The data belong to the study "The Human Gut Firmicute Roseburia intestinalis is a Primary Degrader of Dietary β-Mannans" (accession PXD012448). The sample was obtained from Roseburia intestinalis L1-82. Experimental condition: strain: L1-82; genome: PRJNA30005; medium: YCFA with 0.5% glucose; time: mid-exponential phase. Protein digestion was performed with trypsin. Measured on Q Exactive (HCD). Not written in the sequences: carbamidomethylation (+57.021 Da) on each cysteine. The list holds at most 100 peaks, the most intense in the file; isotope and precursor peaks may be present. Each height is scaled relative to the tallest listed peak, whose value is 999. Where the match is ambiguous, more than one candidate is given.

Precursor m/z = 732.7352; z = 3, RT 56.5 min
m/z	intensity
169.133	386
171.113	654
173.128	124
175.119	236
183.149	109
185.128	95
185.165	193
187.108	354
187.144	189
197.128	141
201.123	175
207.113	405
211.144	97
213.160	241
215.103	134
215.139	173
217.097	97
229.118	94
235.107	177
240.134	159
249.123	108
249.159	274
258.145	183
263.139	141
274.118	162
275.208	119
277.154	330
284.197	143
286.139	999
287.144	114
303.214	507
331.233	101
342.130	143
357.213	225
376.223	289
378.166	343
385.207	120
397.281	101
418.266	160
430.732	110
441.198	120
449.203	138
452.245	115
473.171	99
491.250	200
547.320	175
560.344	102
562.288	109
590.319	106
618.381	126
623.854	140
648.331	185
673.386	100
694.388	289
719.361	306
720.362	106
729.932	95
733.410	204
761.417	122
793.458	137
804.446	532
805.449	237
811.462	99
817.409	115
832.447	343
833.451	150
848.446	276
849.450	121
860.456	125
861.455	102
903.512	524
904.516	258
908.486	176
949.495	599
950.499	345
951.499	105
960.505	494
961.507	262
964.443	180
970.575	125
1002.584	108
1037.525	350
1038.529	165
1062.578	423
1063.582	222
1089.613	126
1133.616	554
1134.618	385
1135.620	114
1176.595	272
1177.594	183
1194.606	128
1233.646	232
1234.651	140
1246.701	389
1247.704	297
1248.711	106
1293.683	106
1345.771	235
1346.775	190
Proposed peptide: RWFATGIAGFSVVADSLSAIK
Assignment confidence: firm, 99%
Mods: none
Theoretical neutral mass: 2195.1739 Da
Mass error: +4.5 ppm
Share of listed intensity explained: 22%
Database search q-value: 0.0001
From protein: Formate acetyltransferase (pflB, C7G8N9)
Residues: 529-549
Species: Roseburia intestinalis
Measured neutral mass: 2195.184 Da
Residues the ladder does not order: R1-G6, A14-D15, S16-L17, A19-K21
Identified fragments:
mz,ion
804.446,y8
903.512,y9
960.505,b9
832.447,b7
719.361,b6
1176.595,b11-H2O
961.507,b9+i
904.516,y9+i
805.449,y8+i
1177.594,b11-H2O+i
201.123,y4-NH3²⁺
418.266,y4
833.451,b7+i
1194.606,b11
618.381,y6
1089.613,y11
452.245,b8²⁺
1002.584,y10
720.362,b6+i
1293.683,b12
331.233,y3